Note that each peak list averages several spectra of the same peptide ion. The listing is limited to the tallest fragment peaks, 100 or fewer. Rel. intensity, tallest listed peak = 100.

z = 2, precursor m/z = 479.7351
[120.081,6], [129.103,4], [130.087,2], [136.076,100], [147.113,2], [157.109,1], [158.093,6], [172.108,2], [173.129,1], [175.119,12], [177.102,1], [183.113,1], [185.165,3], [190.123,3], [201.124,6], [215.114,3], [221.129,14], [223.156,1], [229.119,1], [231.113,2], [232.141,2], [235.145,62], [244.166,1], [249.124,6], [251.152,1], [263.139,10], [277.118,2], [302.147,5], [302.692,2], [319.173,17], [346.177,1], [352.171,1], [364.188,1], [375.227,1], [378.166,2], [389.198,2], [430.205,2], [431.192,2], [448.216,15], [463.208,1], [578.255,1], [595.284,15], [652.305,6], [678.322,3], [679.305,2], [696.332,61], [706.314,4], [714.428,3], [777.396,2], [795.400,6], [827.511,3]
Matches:
1. YVTFESGR (secure, 99%)
Modifications: none
Formula: C43H63N11O14
Monoisotopic mass: 957.4556 Da
Share of listed intensity explained: 90%
Bond coverage: 7 of 7
Organism: Escherichia coli
Order not shown by the fragments: none
Assignments: {"imm. F": 120.081, "imm. Y": 136.076, "y1-H2O": 157.109, "y1-NH3": 158.093, "int. VT-CO": 173.129, "y1": 175.119, "int. VT-H2O": 183.113, "int. VT": 201.124, "y2-NH3": 215.114, "int. TF-CO": 221.129, "int. TF-H2O": 231.113, "y2": 232.141, "a2": 235.145, "int. TF": 249.124, "b2": 263.139, "int. FE": 277.118, "y3-NH3": 302.147, "y3": 319.173, "b3-H2O": 346.177, "b3": 364.188, "int. TFE": 378.166, "y7-H2O 2+": 389.198, "y4-H2O": 430.205, "y4-NH3": 431.192, "y4": 448.216, "y5-NH3": 578.255, "y5": 595.284, "y6-H2O": 678.322, "y6-NH3": 679.305, "y6": 696.332, "y7-H2O": 777.396, "y7": 795.400}

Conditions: Derived from Escherichia coli. The peptide ions were fragmented by HCD.